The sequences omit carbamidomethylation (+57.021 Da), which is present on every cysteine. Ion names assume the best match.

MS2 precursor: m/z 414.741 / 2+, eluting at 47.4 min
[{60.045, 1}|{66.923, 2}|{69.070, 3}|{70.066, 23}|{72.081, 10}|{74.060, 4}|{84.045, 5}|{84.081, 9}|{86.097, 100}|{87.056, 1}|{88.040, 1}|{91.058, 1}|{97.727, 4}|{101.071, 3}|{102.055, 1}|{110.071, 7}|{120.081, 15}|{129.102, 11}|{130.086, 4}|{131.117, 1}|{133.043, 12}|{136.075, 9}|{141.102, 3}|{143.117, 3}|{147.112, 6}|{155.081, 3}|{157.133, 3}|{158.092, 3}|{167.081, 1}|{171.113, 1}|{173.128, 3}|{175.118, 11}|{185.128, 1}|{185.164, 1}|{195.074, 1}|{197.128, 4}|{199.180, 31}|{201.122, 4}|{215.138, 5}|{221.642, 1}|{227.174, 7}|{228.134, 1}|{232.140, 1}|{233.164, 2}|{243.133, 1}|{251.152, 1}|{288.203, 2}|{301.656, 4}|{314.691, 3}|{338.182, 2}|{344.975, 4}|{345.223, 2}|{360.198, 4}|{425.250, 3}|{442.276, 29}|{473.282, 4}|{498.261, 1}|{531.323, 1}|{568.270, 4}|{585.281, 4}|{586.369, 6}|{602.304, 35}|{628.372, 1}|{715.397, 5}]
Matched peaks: 86.097: Imm-L/I, 602.304: y_5, 199.180: a_2, 442.276: y_4, 70.066: Imm-P, 133.043: Imm-C(cam), 175.118: y_1, 227.174: b_2, 301.656: y_5^2, 585.281: y_5-17, 425.250: y_4-17, 143.117: GL-28 internal, 158.092: y_1-17, 155.081: PG internal, 345.223: y_3, 288.203: y_2, 221.642: y_4^2, 171.113: GL internal
ID: IICPGLR (0.99)
Formula: C36H65N11O9S; Matched intensity: 62%; Bonds covered: 5 of 6; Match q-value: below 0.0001; Source protein: Diacylglycerol kinase eta (Dgkh, D3YXJ0); Position in protein: 711-717; Precursor neutral mass: 827.467 Da

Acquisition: The material is from Mus musculus. Conditions of this sample: material: whole brain; genotype: microglia-specific Grb2 knockout (Cx3cr1-Cre Grb2 fl/fl); health: hydrocephalus. The protease used was trypsin. Mass spectrometer: Q Exactive Plus. Fragmentation method: HCD.